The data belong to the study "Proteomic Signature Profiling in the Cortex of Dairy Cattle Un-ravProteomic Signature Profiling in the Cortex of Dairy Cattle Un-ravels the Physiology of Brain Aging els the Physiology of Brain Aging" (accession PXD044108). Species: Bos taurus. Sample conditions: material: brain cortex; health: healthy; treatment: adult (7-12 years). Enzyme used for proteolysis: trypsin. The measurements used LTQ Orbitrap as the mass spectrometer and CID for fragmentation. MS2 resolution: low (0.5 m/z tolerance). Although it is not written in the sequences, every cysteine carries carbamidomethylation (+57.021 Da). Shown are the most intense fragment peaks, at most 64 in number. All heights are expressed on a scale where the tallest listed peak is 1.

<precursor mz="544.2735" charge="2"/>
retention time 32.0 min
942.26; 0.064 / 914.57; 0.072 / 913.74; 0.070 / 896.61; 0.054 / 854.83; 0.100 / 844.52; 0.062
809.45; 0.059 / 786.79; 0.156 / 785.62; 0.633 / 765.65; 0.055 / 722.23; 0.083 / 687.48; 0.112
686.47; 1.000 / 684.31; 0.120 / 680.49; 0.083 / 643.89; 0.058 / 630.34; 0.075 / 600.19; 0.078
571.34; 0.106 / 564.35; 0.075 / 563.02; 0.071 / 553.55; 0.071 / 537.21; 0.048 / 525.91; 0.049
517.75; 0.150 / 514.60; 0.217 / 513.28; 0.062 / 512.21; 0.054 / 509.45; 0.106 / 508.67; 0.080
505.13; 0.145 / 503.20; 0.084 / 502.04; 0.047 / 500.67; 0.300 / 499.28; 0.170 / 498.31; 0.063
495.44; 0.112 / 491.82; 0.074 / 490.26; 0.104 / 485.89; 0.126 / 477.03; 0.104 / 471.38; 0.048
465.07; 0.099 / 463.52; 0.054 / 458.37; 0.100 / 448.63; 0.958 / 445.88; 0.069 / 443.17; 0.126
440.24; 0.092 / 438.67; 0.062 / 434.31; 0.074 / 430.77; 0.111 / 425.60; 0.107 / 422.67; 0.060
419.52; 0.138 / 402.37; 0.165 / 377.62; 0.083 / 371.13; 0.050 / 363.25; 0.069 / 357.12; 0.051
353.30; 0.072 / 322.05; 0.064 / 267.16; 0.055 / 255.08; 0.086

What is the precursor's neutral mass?
The neutral mass is 1086.532 Da, from (m/z − 1.00728) × 2.

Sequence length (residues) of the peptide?
10 residues.

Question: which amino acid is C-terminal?
Lysine, symbol K.

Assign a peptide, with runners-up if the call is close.
SSQVDLSHSK (confidence 0.99)

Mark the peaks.
y(4) at 458.37; y(5) +L at 571.34; y(6) +D at 686.47; y(7) +V at 785.62; b(4) at 402.37; b(6) +DL at 630.34; y(3)-H2O at 353.30; y(5)-H2O at 553.55; y(8)-NH3 at 896.61; y(8)-H2O++ at 448.63; b(5)-H2O at 499.28; y(6) isotope at 687.48; y(7) isotope at 786.79

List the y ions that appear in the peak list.
y4, y5, y6 and y7.

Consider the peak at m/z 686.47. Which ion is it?
At m/z 686.47: y(6), corresponding to the last 6 residues (DLSHSK), charge 1+.

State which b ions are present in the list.
b4 and b6.